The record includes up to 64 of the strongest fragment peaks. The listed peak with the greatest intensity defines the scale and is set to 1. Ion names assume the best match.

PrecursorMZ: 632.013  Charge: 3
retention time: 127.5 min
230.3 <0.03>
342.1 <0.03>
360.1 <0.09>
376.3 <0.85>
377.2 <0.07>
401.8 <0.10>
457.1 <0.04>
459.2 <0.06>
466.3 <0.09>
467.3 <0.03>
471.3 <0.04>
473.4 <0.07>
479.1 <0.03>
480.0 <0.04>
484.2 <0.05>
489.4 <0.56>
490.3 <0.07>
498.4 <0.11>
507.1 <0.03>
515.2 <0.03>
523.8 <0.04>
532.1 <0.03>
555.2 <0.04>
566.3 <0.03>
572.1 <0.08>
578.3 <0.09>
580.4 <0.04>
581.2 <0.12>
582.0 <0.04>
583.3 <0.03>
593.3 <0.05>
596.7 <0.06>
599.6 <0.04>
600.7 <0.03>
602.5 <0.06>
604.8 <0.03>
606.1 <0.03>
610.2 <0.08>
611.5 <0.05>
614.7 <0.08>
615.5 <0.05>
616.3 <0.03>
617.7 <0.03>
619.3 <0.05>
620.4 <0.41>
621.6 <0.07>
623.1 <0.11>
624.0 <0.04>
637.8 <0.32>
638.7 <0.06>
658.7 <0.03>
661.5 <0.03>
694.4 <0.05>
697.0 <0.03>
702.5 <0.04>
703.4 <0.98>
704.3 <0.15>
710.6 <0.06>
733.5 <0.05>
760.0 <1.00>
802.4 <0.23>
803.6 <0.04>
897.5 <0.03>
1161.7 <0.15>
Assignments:
376.3,y1+ +K[+229.1629]
489.4,y2+ +L
620.4,y3+ +M
733.5,y4+ +L
710.6,y10++
802.4,b6+
401.8,b6++
466.3,b7++ +E
523.8,b8++ +D
1161.7,b9+ +D
581.2,b9++
637.8,b10++ +L
760.0,b12++ +ML
703.4,b5+ or b11++
377.2,y1+ iso1
490.3,y2+ iso1
803.6,b6+ iso1
Sequence: [+229.1629]-SASDLVEDDLMLK[+229.1629] (confidence 0.99)
Modified residues: a TMT 6/10/11-plex tag on the N-terminus and a TMT 6/10/11-plex tag on K13
Monoisotopic mass: 1893.0171 Da
Explained intensity: 68%
Backbone bonds with an ion: 8 of 12
Source protein: Actin binding protein (PAPYR_10646, A0ABQ8U8B9)
Organism: Paratrimastix pyriformis
Specificity: one end was not made by the enzyme
Order not shown by the fragments: S1-S3, D4-V6

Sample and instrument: Sample origin: Paratrimastix pyriformis. The digest was prepared with trypsin. Tandem mass spectra were obtained on Orbitrap Fusion by means of CID fragmentation. Fragment tolerance: 0.5 m/z.